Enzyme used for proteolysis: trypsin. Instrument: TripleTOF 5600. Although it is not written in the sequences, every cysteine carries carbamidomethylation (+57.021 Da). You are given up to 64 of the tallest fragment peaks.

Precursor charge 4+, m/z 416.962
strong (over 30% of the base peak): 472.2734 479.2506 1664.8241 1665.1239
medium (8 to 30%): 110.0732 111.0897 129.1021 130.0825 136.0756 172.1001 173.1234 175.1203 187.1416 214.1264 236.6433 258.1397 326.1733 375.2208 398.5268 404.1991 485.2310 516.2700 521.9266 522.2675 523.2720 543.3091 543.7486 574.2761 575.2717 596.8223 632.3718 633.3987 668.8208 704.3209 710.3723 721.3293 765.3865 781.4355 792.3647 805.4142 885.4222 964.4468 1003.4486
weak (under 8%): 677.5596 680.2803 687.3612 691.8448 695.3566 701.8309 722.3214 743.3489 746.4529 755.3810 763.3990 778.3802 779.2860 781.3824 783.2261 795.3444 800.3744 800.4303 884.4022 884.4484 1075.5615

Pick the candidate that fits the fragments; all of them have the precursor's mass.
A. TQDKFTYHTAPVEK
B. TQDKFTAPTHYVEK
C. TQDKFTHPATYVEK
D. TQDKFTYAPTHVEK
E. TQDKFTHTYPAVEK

A, namely TQDKFTYHTAPVEK. Matching b and y ions: 11 for A, 5 for B, 6 for C, 8 for D and 6 for E.

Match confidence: 0.98
Ion assignments:
* 375.2208 = y3
* 472.2734 = y4
* 236.6433 = y4^2+
* 543.3091 = y5
* 781.4355 = y7
* 523.2720 = y9^2+
* 479.2506 = y12^3+
* 521.9266 = y13^3+
* 884.4022 = b7
* 398.5268 = b10^3+
* 695.3566 = b12^2+
* 129.1021 = y1-H2O
* 258.1397 = y2-H2O
* 763.3990 = y7-H2O
* 704.3209 = b6-NH3
* 1003.4486 = b8-H2O
* 326.1733 = internal PVE
* 110.0732 = immonium H
* 136.0756 = immonium Y